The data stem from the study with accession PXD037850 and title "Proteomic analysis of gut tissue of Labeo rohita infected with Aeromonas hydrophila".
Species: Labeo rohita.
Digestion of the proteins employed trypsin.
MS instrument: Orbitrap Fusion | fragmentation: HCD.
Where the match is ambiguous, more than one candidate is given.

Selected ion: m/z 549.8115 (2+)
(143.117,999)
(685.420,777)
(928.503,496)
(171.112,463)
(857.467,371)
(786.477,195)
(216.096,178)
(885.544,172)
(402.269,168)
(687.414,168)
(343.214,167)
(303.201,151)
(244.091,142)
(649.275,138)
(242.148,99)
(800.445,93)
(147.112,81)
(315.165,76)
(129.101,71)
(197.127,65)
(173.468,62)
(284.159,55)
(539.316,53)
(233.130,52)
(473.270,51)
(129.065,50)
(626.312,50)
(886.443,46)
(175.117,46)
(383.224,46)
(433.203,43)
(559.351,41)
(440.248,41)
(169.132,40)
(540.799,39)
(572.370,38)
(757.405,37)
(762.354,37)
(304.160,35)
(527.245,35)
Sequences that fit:
#1 GLAGDP(ox)GIVGVK 0.90
Mods: oxidation on P6 | Precursor mass error: +0.3 ppm | Share of listed intensity explained: 74% | Bonds covered: 8 of 11 | Order not fixed by the main ion series: G1-L2, G7-I8, G10-V11
Labelled peaks: 129.065 [int AG] | 129.101 [y1-H2O] | 143.117 [a2] | 147.112 [y1] | 171.112 [b2] | 242.148 [b3] | 244.091 [int AGD] | 284.159 [int P(ox)GI] | 303.201 [y3] | 343.214 [y7++] | 383.224 [int P(ox)GIV] | 402.269 [y4] | 440.248 [int P(ox)GIVG] | 527.245 [b6] | 539.316 [int P(ox)GIVGV] | 540.799 [parent-H2O++] | 572.370 [y6] | 685.420 [y7] | 800.445 [y8] | 857.467 [y9] | 928.503 [y10]